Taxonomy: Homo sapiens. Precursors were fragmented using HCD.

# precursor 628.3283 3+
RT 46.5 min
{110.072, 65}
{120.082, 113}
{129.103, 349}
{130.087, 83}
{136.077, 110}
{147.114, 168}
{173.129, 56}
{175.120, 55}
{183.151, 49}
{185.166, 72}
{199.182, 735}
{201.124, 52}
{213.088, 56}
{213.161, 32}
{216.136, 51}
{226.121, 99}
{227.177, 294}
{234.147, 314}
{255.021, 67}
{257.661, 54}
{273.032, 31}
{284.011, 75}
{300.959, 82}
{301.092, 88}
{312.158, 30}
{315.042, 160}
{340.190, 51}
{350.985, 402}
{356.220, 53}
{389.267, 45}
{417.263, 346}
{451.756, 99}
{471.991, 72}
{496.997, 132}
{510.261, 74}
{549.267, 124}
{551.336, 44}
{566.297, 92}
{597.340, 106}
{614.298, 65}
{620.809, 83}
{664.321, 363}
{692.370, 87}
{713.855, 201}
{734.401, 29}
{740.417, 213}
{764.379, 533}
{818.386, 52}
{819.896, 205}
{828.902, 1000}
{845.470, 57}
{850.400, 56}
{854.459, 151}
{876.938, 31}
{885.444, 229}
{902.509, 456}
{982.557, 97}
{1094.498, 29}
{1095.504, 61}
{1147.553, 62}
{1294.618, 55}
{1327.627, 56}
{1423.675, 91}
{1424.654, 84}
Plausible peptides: {"LLETVSSFRPNEFESK": "99%"}
Molecular formula: C84H131N21O28 | Cleavages seen: 10 of 15 | Protein: Breast cancer anti-estrogen resistance protein 3 (BCAR3, O75815) | Measured neutral mass: 1881.963 Da | Residues whose order the peaks leave open: S7-R9, P10-E12, F13-E14
Fragment assignments:
828.902	y14 2+
199.182	a2
764.379	y13 2+
664.321	y11 2+
129.103	y1-H2O
234.147	y2
227.177	b2
885.444	y15 2+
819.896	y14-H2O 2+
713.855	y12 2+
147.114	y1
120.082	imm(F)
130.087	y1-NH3
620.809	y10 2+
510.261	y4
173.129	internal TV-CO
850.400	y7
1327.627	y11
356.220	b3
201.124	internal TV
216.136	y2-H2O
876.938	y15-NH3 2+